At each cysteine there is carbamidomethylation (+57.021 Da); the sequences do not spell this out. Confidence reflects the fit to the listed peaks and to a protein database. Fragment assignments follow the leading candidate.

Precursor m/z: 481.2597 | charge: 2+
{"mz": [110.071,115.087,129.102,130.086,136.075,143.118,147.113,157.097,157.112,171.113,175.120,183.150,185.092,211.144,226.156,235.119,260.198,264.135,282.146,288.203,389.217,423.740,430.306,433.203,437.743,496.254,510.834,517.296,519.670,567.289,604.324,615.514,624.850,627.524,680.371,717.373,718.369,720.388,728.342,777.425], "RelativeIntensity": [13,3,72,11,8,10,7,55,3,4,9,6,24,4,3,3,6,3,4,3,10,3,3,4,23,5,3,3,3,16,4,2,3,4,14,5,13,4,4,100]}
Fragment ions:
136.075 Y immonium
157.097 a2
175.120 y1
183.150 int. PL-CO
185.092 b2
211.144 int. PL
264.135 b3-H2O
282.146 b3
389.217 y7^2+
437.743 y8^2+
496.254 y4
567.289 y5
680.371 y6
777.425 y7
Leading candidate: SPPLATGYR
P(correct): 99%
Error: +2.0 ppm
Intensity explained: 59%
Cleavages seen: 6 of 8
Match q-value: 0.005
Species: Homo sapiens
Order taken from the database: T6-Y8

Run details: Source organism: Homo sapiens. Sample conditions: material: cell lysate affinity pull-down. Proteolysis was carried out with trypsin. How were the spectra acquired? On Q Exactive Plus, using HCD.